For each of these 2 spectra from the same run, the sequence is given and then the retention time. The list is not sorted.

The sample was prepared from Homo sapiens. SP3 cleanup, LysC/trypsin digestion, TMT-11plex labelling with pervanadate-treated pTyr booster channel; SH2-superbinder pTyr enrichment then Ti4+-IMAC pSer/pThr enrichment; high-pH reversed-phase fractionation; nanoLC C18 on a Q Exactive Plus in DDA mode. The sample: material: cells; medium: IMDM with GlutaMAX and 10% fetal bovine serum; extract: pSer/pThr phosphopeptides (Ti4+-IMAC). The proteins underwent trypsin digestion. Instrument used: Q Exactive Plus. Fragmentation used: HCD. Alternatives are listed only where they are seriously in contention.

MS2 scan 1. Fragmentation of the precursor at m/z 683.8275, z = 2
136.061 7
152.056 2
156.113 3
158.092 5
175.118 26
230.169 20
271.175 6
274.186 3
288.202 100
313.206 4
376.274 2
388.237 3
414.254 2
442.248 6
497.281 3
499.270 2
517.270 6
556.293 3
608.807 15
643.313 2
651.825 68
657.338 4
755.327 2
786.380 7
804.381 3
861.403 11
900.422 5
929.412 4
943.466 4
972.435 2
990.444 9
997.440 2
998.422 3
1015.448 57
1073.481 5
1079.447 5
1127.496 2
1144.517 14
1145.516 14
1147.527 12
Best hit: (+229.16)-M(+15.99)EGGTENDLR [99%]
What each peak is: 158.092 = y1-NH3, 175.118 = y1, 230.169 = tag ion, 271.175 = y2-NH3, 288.202 = y2, 442.248 = b2-CH4SO, 499.270 = b3-CH4SO, 517.270 = y4, 556.293 = b4-CH4SO, 651.825 = precursor-CH4SO²⁺, 657.338 = b5-CH4SO, 786.380 = b6-CH4SO, 804.381 = y7, 861.403 = y8, 900.422 = b7-CH4SO, 972.435 = y9-H2O, 990.444 = y9, 1015.448 = b8-CH4SO, 1079.447 = b8
Recorded at 39.2 min

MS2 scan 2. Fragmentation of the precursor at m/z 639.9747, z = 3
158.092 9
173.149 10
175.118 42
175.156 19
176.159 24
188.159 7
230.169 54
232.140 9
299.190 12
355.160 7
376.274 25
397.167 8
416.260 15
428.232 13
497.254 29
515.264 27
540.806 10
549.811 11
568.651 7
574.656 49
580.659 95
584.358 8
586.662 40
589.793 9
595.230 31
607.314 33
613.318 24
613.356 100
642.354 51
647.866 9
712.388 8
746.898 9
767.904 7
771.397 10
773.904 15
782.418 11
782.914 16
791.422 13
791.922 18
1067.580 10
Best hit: (+229.16)-S(+79.97)ES(+79.97)PK(+229.16)EPEQLR [99%]
What each peak is: 158.092 = y1-NH3, 175.118 = y1, 230.169 = tag ion, 355.160 = int(PEQ), 397.167 = b1, 416.260 = y3, 428.232 = b2-H3PO4, 584.358 = int(PK(+229.16)E), 589.793 = b6-H3PO4²⁺, 595.230 = b3-H3PO4, 607.314 = precursor-H3PO4³⁺, 613.356 = y8²⁺, 642.354 = y5, 647.866 = y9-H3PO4²⁺, 712.388 = y10-H3PO4²⁺, 771.397 = y6
Recorded at 68.1 min